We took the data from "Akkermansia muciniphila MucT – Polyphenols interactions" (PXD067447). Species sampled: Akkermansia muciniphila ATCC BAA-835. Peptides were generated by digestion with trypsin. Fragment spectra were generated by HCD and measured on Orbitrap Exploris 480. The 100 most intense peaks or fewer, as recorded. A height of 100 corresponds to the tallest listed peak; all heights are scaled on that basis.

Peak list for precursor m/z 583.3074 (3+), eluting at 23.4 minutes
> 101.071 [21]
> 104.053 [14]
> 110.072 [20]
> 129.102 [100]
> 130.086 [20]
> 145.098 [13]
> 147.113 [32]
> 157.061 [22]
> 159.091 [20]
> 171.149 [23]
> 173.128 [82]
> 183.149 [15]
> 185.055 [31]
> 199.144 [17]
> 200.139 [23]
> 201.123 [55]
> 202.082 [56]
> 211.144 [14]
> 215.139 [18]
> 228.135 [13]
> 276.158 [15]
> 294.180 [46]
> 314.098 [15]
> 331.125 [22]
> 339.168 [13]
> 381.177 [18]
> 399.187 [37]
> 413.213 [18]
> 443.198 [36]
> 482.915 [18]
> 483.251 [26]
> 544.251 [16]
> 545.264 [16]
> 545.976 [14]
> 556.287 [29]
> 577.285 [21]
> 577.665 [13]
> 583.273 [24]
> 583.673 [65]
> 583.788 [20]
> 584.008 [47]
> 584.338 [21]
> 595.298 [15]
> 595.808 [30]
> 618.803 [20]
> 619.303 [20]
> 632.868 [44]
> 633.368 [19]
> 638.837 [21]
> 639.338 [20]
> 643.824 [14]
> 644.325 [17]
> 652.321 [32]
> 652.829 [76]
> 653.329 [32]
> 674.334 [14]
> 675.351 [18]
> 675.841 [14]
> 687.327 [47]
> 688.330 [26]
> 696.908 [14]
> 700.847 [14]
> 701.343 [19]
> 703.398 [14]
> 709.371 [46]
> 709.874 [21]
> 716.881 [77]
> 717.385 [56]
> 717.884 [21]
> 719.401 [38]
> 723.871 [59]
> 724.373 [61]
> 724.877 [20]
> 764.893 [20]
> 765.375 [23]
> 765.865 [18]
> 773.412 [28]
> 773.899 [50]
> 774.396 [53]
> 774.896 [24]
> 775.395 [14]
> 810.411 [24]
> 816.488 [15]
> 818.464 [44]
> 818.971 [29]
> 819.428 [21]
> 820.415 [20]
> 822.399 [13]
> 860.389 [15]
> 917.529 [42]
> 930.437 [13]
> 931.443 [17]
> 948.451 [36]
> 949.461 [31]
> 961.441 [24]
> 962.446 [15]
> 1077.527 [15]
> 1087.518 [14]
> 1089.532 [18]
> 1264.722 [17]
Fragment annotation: 101.071 [imm. Q] | 110.072 [imm. H] | 129.102 [y1-H2O] | 130.086 [y1-NH3] | 147.113 [y1] | 173.128 [a2] | 201.123 [b2] | 294.180 [y2] | 482.915 [y12^3+] | 483.251 [y12^3+ iso1] | 545.264 [y9^2+] | 618.803 [y10^2+] | 619.303 [y10^2+ iso1] | 675.351 [y11^2+] | 723.871 [y12^2+] | 724.373 [y12^2+ iso1] | 724.877 [y12^2+ iso2] | 774.396 [y13^2+] | 774.896 [y13^2+ iso1] | 775.395 [y13^2+ iso2] | 860.389 [y7] | 961.441 [y8] | 962.446 [y8 iso1] | 1089.532 [y9]
Putative peptide: SLTPLFKTGEHQDFK
Probability: 99%
Alternative assignments: -
Modifications: none
Calculated monoisotopic mass: 1746.8941 Da
Mass error: +3.6 ppm
Bond coverage: 9 of 14
Protein: Sulfatase (Amuc_1033, B2UQX4)
Location: 463-477
Protein's organism: Akkermansia muciniphila
Measured neutral mass: 1746.900 Da
Stretches of unproven order: S1-L2, G9-D13
Likely also present: LGWKPHITLEKGLEK/3 at m/z 583.67, with 276.158 [y2] | 703.398 [y6] | 719.401 [b6] | 917.529 [y8] | 1264.722 [y11]